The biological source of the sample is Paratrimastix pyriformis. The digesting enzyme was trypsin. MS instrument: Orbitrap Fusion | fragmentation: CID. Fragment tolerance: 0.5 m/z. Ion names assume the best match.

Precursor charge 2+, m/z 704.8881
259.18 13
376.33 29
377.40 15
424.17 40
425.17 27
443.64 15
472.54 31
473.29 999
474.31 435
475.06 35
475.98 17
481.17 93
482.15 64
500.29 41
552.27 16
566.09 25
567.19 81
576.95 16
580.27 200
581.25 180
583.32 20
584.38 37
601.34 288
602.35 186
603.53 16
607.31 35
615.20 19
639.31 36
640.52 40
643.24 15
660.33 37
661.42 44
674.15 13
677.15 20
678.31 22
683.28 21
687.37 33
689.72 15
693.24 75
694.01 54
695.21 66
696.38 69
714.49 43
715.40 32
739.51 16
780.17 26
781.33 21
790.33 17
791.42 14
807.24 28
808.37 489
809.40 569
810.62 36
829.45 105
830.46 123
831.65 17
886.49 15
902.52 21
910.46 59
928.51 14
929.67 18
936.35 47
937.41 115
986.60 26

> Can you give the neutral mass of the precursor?
It comes to 1407.762 Da, via (m/z − 1.00728) × 2.

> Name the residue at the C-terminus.
Lysine, i.e. K.

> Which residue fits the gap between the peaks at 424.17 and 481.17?
The residue matching the gap of 57.00 is glycine (G), residue mass 57.02.

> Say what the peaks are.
{"376.33": "y1 +K[+229.1629]", "473.29": "y2 +P", "601.34": "y3 +Q", "714.49": "y4 +I", "829.45": "y5 +D", "567.19": "y8 2+ +FGV", "640.52": "y9 2+ +F", "424.17": "b3 +[+42.0106]-SFF", "481.17": "b4 +G", "580.27": "b5 +V", "695.21": "b6 +D", "808.37": "b7 +I", "936.35": "b8 +Q", "584.38": "y3-NH3", "910.46": "y6-H2O", "474.31": "y2 isotope"}

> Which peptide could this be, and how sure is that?
[+42.0106]-SFFGVDIQPK[+229.1629] - confident, 99%